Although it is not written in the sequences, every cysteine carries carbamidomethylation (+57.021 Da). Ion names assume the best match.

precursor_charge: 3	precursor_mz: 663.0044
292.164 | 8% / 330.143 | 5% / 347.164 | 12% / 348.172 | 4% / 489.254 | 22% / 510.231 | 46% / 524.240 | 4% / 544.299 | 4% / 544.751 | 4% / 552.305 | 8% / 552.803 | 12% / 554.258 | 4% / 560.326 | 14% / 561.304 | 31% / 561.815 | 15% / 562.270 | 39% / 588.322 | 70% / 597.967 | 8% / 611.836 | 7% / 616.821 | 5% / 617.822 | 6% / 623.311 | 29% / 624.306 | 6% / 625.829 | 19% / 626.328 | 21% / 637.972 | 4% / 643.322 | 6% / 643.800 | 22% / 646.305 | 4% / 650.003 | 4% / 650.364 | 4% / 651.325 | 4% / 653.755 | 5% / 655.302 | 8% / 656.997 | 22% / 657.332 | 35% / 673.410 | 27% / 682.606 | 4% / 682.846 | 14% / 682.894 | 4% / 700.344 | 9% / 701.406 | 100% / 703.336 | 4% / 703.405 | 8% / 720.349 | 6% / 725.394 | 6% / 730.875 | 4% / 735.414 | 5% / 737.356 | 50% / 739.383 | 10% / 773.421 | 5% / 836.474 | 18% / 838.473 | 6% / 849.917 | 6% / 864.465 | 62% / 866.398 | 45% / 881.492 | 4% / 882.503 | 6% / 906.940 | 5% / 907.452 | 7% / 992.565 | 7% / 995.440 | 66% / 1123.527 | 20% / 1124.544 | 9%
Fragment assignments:
ion	m/z
y3	347.164
y4	510.231
y5	623.311
y6	737.356
y7	866.398
y8	995.440
y9	1123.527
y9^2	562.270
y10^2	643.800
y11^2	700.344
b4	489.254
b5	588.322
b6	701.406
b7	864.465
b8	992.565
b9^2	561.304
b10^2	625.829
b11^2	682.846
b12^2	739.383
b15^2	906.940
y3-NH3	330.143
y15-NH3^2	907.452
b9-H2O^2	552.305
b9-NH3^2	552.803
b10-H2O^2	616.821
b12-NH3^2	730.875
a5	560.326
a6	673.410
a7	836.474
precursor-H2O^3	656.997
precursor-NH3^3	657.332
internal-YK	292.164
b10^2+i	626.328
What it could be: {"RFNAVIYKEENLYGDR": 0.99}
Modifications: none
Elemental formula: C89H135N25O27
Monoisotopic mass: 1985.9959 Da
Precursor error: -2.3 ppm
Intensity explained: 83%
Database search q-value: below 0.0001
Precursor neutral mass: 1985.991 Da

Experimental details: Organism of origin: Flavobacterium sp. F52. The sample: strain: DSM2064 (UW101); material: whole cells; medium: minimal A medium with glucose. The peptides come from proteins digested with trypsin. Data were collected on Orbitrap Fusion.